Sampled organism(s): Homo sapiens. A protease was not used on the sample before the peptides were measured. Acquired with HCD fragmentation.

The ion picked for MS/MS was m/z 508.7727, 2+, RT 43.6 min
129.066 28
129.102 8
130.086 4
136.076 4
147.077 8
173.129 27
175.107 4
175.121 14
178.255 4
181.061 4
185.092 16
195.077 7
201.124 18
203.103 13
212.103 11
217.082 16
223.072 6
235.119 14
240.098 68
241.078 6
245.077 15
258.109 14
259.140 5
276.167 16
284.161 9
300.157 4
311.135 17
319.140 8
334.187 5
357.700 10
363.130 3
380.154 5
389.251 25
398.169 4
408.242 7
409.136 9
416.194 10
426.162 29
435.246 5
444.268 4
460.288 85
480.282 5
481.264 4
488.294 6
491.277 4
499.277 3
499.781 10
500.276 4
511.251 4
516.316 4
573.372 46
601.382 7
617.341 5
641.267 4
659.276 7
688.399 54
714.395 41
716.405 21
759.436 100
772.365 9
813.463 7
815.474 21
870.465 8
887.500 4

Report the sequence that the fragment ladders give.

Converting the precursor at m/z 508.7727 (2+) to neutral mass gives 1015.531 Da.

y ions: C-terminus first, starting mass water plus a proton (19.018):
y1 175.121: +156.103 = R
y2 276.167: +101.046 = T
y3 389.251: +113.084 = L/I
y4 460.288: +71.037 = A
y5 573.372: +113.084 = L/I
y6 688.399: +115.027 = D
y7 759.436: +71.037 = A
y8 887.500: +128.064 = Q
From the last y ion to the intact peptide (MH+): 129.04 = E

The peptide matched here is EQADIALTR; its mass is calculated as 1015.530 Da. The masses do not tell L from I, so that choice is not read from the ladders.

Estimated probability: 99%
Peak assignments: {"y1": 175.121, "b2-H2O": 240.098, "b2": 258.109, "y2-NH3": 259.140, "y2": 276.167, "internal ADI": 300.157, "b3-H2O": 311.135, "y3": 389.251, "b4-H2O": 426.162, "y8-H2O²⁺": 435.246, "y4": 460.288, "y5": 573.372, "y6": 688.399, "y7": 759.436, "y8-NH3": 870.465, "y8": 887.500}